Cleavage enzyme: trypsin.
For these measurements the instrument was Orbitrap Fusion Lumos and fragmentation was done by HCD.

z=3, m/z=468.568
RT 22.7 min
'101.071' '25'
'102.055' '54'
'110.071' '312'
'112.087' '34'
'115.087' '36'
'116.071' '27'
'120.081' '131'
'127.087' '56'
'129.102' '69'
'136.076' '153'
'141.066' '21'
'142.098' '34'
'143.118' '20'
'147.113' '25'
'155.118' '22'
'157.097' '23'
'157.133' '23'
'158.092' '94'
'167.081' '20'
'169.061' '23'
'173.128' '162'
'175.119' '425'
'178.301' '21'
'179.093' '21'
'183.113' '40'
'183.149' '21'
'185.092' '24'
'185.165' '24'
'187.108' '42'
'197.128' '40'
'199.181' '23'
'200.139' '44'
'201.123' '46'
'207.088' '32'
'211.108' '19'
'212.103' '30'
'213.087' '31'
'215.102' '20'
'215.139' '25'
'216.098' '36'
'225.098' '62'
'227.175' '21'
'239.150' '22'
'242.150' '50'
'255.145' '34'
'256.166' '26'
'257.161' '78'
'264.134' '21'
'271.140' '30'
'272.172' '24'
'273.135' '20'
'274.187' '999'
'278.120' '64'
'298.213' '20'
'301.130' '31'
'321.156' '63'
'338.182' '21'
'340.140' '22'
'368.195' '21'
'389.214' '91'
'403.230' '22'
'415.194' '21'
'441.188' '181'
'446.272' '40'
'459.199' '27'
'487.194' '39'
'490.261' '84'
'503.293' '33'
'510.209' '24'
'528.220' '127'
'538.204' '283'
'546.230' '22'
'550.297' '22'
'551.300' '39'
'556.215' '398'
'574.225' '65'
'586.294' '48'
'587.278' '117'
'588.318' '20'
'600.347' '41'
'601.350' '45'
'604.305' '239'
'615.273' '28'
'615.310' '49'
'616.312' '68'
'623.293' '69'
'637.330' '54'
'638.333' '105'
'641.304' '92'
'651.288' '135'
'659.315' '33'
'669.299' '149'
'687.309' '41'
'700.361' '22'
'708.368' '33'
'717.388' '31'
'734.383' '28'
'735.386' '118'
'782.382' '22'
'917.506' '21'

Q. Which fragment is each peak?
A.
| m/z | ion |
|---|---|
| 175.12 | y1 |
| 274.19 | y2 |
| 389.21 | y3 |
| 490.26 | y4 |
| 604.31 | y5 |
| 717.39 | y6 |
| 917.51 | y8 |
| 487.19 | b4 |
| 574.23 | b5 |
| 687.31 | b6 |
| 158.09 | y1-NH3 |
| 257.16 | y2-NH3 |
| 586.29 | y5-H2O |
| 587.28 | y5-NH3 |
| 700.36 | y6-NH3 |
| 169.06 | b2-H2O |
| 556.22 | b5-H2O |
| 669.30 | b6-H2O |
| 782.38 | b7-H2O |
| 102.06 | a1 |
| 459.20 | a4 |
| 546.23 | a5 |
| 659.32 | a6 |
| 173.13 | int. SL-CO |
| 183.11 | int. SL-H2O |
| 187.11 | int. DV-CO |
| 199.18 | int. LI-CO |
| 201.12 | int. SL |
| 207.09 | int. HS-H2O |
| 215.10 | int. DV |
| 216.10 | int. NT |
| 225.10 | int. HS |
| 227.18 | int. LI |
| 273.14 | int. YH-CO |
| 301.13 | int. YH |
| 338.18 | int. HSL |
| 110.07 | Imm-H |
| 112.09 | Imm-R-NH3 |
| 136.08 | Imm-Y |

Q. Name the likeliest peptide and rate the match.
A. EGYHSLINTDVR
How sure: very strong
Close rivals: none close

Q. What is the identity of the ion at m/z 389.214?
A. Ion y3 is the peak at m/z 389.214: the last 3 residues (DVR), charge 1+.

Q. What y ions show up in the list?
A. y1, y2, y3, y4, y5, y6 and y8.